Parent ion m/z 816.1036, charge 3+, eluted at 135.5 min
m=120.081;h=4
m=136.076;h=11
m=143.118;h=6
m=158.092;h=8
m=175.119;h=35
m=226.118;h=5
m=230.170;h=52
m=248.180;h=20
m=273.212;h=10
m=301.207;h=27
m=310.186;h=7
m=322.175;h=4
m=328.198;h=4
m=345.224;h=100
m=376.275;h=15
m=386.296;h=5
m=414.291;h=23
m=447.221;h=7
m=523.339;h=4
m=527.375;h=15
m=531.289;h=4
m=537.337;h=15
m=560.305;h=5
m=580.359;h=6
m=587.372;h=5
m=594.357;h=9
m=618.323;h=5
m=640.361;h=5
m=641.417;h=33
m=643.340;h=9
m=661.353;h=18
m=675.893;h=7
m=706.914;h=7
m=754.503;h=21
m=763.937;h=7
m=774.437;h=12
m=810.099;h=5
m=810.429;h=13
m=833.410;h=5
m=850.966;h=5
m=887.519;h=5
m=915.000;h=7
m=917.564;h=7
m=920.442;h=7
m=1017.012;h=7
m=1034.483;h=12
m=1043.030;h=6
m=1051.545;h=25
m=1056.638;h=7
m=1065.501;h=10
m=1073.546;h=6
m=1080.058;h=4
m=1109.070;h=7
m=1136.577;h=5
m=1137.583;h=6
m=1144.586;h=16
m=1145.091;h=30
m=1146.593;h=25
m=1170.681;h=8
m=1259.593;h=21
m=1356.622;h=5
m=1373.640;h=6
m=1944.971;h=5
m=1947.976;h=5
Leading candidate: [TMT6plex]-ALLNIYRNPQNSSQSADGLR
Confidence: secure
Not ruled out: nothing close
Elemental formula: C101[13C]4H173N32[15N]O34 | Intensity explained: 69% | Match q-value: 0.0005 | Source protein: Splicing factor U2AF 35 kDa subunit (U2AF1, Q01081) | Position in protein: 47-66 | Stretches of unproven order: P9-Q10, A16-D17
Peak identities: 175.119 is y1 | 345.224 is y3 | 531.289 is y5 | 618.323 is y6 | 833.410 is y8 | 920.442 is y9 | 1034.483 is y10 | 1259.593 is y12 | 1373.640 is y13 | 1017.012 is y18(2+) | 1073.546 is y19(2+) | 301.207 is b1 | 414.291 is b2 | 527.375 is b3 | 641.417 is b4 | 754.503 is b5 | 917.564 is b6 | 537.337 is b7(2+) | 594.357 is b8(2+) | 706.914 is b10(2+) | 763.937 is b11(2+) | 850.966 is b13(2+) | 915.000 is b14(2+) | 1051.545 is b17(2+) | 1080.058 is b18(2+) | 158.092 is y1-NH3 | 328.198 is y3-NH3 | 1356.622 is y13-NH3 | 1056.638 is b7-NH3 | 1170.681 is b8-NH3 | 1043.030 is b17-NH3(2+) | 273.212 is a1 | 386.296 is a2 | 810.099 is prec-H2O(3+) | 810.429 is prec-NH3(3+) | 226.118 is PQ internal | 136.076 is imm(Y) | 230.170 is cleaved tag

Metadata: Derived from Homo sapiens. The sample: material: lung tissue; clinical group: never-smoker lung adenocarcinoma without EGFR or ALK alteration; extract: tryptic peptides, high-pH reversed-phase fraction, global proteome; fraction: 22. Digestion enzyme: trypsin. Run on Q Exactive, fragmented with HCD.